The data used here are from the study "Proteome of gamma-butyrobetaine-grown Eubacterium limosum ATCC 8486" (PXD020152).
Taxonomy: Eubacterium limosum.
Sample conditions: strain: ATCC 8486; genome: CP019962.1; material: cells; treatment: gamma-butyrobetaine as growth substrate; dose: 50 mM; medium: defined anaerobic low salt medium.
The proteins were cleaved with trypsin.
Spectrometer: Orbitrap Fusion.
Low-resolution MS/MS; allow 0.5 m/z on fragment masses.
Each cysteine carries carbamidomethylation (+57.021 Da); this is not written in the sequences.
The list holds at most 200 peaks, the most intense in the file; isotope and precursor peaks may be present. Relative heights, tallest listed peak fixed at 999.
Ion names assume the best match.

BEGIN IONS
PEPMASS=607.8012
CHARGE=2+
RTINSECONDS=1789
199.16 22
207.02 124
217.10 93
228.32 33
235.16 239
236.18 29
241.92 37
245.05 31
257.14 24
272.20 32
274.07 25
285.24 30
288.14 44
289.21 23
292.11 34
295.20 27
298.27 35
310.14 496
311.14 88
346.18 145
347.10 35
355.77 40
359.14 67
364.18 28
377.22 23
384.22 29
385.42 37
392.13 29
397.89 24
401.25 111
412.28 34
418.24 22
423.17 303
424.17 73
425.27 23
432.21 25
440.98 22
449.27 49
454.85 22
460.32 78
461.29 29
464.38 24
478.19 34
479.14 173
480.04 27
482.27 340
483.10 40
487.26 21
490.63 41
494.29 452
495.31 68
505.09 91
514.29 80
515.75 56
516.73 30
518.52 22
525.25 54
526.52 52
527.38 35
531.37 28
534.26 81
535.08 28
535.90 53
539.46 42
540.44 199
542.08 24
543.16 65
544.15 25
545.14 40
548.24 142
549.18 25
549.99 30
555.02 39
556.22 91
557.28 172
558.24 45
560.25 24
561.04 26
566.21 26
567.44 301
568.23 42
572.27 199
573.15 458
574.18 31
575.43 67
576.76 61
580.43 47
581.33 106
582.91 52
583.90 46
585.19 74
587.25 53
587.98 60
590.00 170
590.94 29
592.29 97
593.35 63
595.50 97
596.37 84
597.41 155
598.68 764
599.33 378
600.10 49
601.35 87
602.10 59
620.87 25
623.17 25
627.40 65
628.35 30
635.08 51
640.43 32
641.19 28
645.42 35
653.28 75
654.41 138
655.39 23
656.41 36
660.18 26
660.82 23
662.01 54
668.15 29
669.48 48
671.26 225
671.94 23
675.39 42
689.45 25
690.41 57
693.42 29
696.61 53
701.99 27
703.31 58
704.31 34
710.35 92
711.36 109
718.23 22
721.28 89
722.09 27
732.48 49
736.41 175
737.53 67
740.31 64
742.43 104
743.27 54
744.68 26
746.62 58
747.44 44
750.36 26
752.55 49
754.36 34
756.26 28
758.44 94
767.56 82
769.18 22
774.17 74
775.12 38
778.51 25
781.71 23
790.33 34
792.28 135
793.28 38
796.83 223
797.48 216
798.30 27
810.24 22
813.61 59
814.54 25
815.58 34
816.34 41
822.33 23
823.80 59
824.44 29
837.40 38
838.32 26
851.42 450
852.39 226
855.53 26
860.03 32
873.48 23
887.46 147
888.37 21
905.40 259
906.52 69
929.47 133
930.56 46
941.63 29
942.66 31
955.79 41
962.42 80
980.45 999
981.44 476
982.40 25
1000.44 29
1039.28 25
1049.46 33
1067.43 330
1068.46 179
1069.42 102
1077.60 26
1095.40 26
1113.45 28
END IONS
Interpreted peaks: {"310.14": "y2 +YK", "423.17": "y3 +I", "494.29": "y4 +A", "736.41": "y6 +EL", "851.42": "y7 +D", "980.45": "y8 +E", "1067.43": "y9 +S", "534.26": "y9++", "235.16": "b2 +FS", "364.18": "b3 +E", "479.14": "b4 +D", "721.28": "b6 +EL", "792.28": "b7 +A", "905.40": "b8 +I", "962.42": "y8-H2O", "1049.46": "y9-H2O", "217.10": "b2-H2O", "346.18": "b3-H2O", "703.31": "b6-H2O", "887.46": "b8-H2O", "207.02": "a2", "598.68": "parent-H2O++", "424.17": "y3 isotope", "480.04": "b4 isotope", "495.31": "y4 isotope", "704.31": "b6-H2O isotope", "722.09": "b6 isotope", "737.53": "y6 isotope", "793.28": "b7 isotope", "852.39": "y7 isotope", "888.37": "b8-H2O isotope", "906.52": "b8 isotope", "981.44": "y8 isotope"}
Sequences that fit:
1. FSEDELAIYK, probability 99%
Formula: C56H83N11O19 | Error: +1.0 ppm | Intensity explained: 40% | Bonds covered: 7 of 9 | Observed mass: 1213.588 Da | Order taken from the database: E5-L6, Y9-K10